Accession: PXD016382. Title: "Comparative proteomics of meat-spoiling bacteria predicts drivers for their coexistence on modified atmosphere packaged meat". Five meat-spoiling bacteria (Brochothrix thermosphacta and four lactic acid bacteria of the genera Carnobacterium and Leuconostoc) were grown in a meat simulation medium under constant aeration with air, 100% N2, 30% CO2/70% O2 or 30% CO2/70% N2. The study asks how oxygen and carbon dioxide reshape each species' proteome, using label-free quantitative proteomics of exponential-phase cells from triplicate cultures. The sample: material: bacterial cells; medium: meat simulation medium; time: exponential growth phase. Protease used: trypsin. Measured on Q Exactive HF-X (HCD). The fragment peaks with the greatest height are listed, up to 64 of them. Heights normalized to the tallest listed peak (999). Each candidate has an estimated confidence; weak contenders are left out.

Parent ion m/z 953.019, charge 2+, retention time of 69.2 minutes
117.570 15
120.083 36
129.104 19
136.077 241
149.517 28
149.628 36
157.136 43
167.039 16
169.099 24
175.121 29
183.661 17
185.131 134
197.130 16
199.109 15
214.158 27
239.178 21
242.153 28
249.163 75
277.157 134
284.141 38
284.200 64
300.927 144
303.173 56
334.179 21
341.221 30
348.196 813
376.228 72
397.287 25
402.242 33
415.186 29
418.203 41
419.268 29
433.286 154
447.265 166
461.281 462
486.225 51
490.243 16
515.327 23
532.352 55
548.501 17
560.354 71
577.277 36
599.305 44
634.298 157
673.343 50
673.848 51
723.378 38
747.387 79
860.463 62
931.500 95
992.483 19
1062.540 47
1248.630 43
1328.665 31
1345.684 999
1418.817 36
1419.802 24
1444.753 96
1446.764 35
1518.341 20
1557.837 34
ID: AIYIVPWMALLGSNSNR, 99%
Molecular formula: C87H137N23O23S; Monoisotopic mass: 1903.9978 Da; Bonds covered: 13 of 16; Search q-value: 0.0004; Neutral mass: 1904.023 Da; Termini: one end was not made by the enzyme; Residues the ladder does not order: A1-I2, N14-N16
Assigned peaks: 175.12: y1 | 490.24: y4 | 577.28: y5 | 634.30: y6 | 747.39: y7 | 860.46: y8 | 931.50: y9 | 1062.54: y10 | 1248.63: y11 | 1345.68: y12 | 673.34: y12^2 | 1444.75: y13 | 1557.84: y14 | 185.13: b2 | 348.20: b3 | 461.28: b4 | 560.35: b5 | 1328.67: y12-17 | 157.14: a2 | 433.29: a4 | 532.35: a5 | 197.13: VP internal | 249.16: IY-28 internal | 277.16: IY internal | 284.14: PW internal | 284.20: LLG internal | 376.23: YIV internal | 415.19: PWM internal | 486.23: PWMA internal | 599.31: PWMAL internal | 136.08: imm(Y) | 673.85: y12^2 M+1